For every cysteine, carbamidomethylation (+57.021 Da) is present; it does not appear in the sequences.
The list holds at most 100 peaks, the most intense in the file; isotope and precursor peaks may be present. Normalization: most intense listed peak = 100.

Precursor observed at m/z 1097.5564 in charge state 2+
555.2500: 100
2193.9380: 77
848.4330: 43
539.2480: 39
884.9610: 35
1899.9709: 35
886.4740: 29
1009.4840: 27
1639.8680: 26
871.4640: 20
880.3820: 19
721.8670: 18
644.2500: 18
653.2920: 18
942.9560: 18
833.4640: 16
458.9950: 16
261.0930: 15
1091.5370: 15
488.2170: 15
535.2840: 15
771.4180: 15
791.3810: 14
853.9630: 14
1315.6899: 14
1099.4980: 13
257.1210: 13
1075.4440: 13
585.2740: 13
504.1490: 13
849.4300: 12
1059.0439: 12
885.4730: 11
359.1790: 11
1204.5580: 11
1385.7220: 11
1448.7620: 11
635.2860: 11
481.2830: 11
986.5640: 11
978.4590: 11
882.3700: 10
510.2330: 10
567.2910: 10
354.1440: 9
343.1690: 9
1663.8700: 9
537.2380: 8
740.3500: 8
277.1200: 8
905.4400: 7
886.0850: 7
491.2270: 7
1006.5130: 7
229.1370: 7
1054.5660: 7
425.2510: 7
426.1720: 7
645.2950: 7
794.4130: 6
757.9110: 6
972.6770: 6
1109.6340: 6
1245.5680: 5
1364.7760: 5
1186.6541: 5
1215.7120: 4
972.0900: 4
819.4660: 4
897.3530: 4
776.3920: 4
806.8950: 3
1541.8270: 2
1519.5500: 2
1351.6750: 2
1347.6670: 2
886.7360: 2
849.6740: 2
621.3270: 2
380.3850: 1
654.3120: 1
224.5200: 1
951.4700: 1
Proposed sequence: GGAANPSPPVGPALGAAGVNIMEF, probability 90%
PTMs: none
Molecular formula: C97H152N26O30S
Calculated mass: 2193.0888 Da
Explained intensity: 36%
From protein: Large ribosomal subunit protein uL11 (rplK, A5FIK2)
Protein positions: 15-38
Neutral mass: 2193.098 Da
Termini: one end was not made by the enzyme
Order not fixed by the main ion series: G1-A4, N5-S7, P8-V10, P12-G15, G18-V19, E23-F24
Annotation:
| m/z | ion |
|---|---|
| 257.1210 | b4 |
| 277.1200 | y2-H2O |
| 354.1440 | b5-NH3 |
| 426.1720 | y3 |
| 488.2170 | internal NIME |
| 535.2840 | internal PSPPVG |
| 537.2380 | b7-H2O |
| 539.2480 | y4 |
| 555.2500 | b7 |
| 635.2860 | b8-NH3 |
| 653.2920 | y5 |
| 791.3810 | y7-H2O |
| 848.4330 | b10 |
| 849.4300 | b10 13C |
| 905.4400 | b11 |
| 951.4700 | y9 |
| 1385.7220 | b17 |
| 1541.8270 | b19 |
| 1639.8680 | y17 |
| 1899.9709 | b22 |

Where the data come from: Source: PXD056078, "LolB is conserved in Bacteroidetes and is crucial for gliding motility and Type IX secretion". The sample analysed here came from Flavobacterium johnsoniae. Digestion enzyme: trypsin. Spectra were acquired on timsTOF Pro.